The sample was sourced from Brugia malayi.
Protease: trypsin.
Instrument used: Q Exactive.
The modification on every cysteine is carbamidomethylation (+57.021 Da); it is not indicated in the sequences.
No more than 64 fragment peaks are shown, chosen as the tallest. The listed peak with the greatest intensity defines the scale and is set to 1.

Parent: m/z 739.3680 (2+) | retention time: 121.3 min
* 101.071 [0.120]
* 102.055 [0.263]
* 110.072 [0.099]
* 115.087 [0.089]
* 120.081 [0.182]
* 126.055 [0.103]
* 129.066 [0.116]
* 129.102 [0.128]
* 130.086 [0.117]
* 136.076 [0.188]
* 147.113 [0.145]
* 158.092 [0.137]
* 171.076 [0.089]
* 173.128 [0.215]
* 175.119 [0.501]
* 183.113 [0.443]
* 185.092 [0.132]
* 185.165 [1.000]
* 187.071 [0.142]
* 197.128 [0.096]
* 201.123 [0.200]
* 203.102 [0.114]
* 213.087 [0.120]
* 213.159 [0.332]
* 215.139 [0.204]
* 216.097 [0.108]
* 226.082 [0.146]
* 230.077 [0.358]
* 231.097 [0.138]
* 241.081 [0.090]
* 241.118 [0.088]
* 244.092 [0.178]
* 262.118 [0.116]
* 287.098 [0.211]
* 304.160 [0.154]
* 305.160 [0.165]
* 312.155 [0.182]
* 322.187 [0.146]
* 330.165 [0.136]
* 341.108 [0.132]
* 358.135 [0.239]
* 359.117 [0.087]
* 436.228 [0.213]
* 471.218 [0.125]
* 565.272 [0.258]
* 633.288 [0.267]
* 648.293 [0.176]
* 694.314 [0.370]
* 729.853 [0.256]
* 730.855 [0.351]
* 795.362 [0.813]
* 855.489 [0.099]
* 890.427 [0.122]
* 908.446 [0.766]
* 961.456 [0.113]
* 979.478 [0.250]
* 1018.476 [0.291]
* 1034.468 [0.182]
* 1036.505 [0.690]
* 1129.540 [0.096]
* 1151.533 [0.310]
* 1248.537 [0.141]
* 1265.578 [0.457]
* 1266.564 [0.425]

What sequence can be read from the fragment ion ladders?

Precursor neutral mass is 1476.721 Da (m/z 739.3680, charge state 2+).

The y-ion series, read from the C-terminus, with a start of 19.018 (water plus a proton):
y1 175.119: +156.101 = R
y2 322.187: +147.068 = F
y3 436.228: +114.041 = N
y4 565.272: +129.044 = E
y5 694.314: +129.042 = E
y6 795.362: +101.048 = T
y7 908.446: +113.084 = L/I
y8 979.478: +71.032 = A
y9 1036.505: +57.027 = G
y10 1151.533: +115.028 = D
y11 1265.578: +114.045 = N
What remains between the final y ion and the whole peptide (MH+)? 212.15 = a gap, perhaps L/I + V

Putting the steps together: [212.15]NDGALTEENFR. This is not a full sequence. I and L are not distinguished.

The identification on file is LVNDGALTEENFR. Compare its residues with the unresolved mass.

212.15: LV, 212.152 by calculation
Peptide mass: 1476.721 Da (calculated).

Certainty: near certain, 99%
Peaks accounted for: 175.119 is y1; 322.187 is y2; 436.228 is y3; 565.272 is y4; 694.314 is y5; 795.362 is y6; 908.446 is y7; 979.478 is y8; 1036.505 is y9; 1151.533 is y10; 1265.578 is y11; 633.288 is y11 2+; 213.159 is b2; 158.092 is y1-NH3; 305.160 is y2-NH3; 890.427 is y7-H2O; 1248.537 is y11-NH3; 185.165 is a2; 730.855 is precursor-NH3 2+; 101.071 is internal-GA-CO; 129.066 is internal-GA; 197.128 is internal-LT-H2O; 203.102 is internal-TE-CO; 213.087 is internal-TE-H2O; 215.139 is internal-LT; 216.097 is internal-EN-CO; 226.082 is internal-EN-H2O; 230.077 is internal-ND; 231.097 is internal-TE; 244.092 is internal-EN; 262.118 is internal-NF; 287.098 is internal-NDG; 358.135 is internal-NDGA; 102.055 is Imm-E; 120.081 is Imm-F